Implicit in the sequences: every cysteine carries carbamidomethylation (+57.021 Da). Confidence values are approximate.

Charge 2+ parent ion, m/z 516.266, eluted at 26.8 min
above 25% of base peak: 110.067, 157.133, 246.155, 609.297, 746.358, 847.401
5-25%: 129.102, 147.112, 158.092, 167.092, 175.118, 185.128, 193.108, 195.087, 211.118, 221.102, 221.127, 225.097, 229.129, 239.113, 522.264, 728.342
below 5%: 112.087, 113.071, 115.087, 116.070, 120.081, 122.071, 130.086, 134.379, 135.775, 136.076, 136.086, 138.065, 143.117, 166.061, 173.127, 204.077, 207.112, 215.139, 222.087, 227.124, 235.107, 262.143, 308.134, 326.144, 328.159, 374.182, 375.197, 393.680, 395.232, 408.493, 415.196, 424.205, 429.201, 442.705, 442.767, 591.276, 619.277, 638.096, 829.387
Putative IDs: {"ALTHSFEAR": "very strong, 99%"}
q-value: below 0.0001; Source protein: Large ribosomal subunit protein bL20 (rplT, A0AA87NMC5); Protein positions: 42-50
Peak identities:
  112.087 imm(R-NH3)
  120.081 imm(F)
  157.133 a2
  158.092 y1-NH3
  175.118 y1
  185.128 b2
  207.112 SF-CO internal
  211.118 TH-CO internal
  215.139 LT internal
  221.102 TH-H2O internal
  225.097 HS internal
  229.129 y2-NH3
  235.107 SF internal
  239.113 TH internal
  246.155 y2
  308.134 THS-H2O internal
  326.144 THS internal
  375.197 y3
  415.196 y7-H2O 2+
  424.205 y7 2+
  522.264 y4
  609.297 y5
  728.342 y6-H2O
  746.358 y6
  829.387 y7-H2O
  847.401 y7

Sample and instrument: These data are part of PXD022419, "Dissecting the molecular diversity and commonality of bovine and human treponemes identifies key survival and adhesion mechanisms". Experimental condition: material: cell pellet. Digestion of the proteins employed trypsin. Tandem mass spectra were obtained on Q Exactive.